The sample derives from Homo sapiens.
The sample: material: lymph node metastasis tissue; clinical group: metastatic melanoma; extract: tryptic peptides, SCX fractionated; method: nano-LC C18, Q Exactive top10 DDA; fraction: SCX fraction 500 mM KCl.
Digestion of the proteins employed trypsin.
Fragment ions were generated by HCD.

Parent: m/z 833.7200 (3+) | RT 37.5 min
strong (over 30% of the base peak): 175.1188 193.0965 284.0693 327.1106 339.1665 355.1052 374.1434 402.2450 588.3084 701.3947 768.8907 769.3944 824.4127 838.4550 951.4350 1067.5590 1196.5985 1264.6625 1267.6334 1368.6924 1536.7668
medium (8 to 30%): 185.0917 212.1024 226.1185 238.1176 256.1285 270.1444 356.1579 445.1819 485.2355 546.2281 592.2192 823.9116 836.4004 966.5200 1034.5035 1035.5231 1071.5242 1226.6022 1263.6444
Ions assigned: 175.1188 -> y(1); 185.0917 -> PS internal; 226.1185 -> QP internal; 238.1176 -> APS-H2O internal; 256.1285 -> APS internal; 270.1444 -> PAT internal; 402.2450 -> y(3); 485.2355 -> PSATQ internal; 588.3084 -> y(5); 701.3947 -> y(6); 768.8907 -> y(14)²⁺; 769.3944 -> y(14)²⁺+i; 823.9116 -> y(15)-H2O²⁺; 824.4127 -> y(15)-NH3²⁺; 838.4550 -> y(7); 966.5200 -> y(8); 1067.5590 -> y(9); 1196.5985 -> y(10); 1267.6334 -> y(11); 1368.6924 -> y(12); 1536.7668 -> y(14)
Proposed sequence: (carb)-M(ox)C(cam)GAPSATQPATAETQHIADQVR
Estimated probability: 99%
PTMs: carbamylation on the N-terminus, oxidation on M1 and carbamidomethylation on C2; Chemical formula: C100H163N33O38S2; Calculated monoisotopic mass: 2498.1278 Da; Mass error: +4.1 ppm; From protein: Cystatin-B (CSTB, P04080); Protein positions: 2-24; Neutral mass: 2498.138 Da; Order not shown by the fragments: M1-Q9, P10-A11, A19-D20, Q21-V22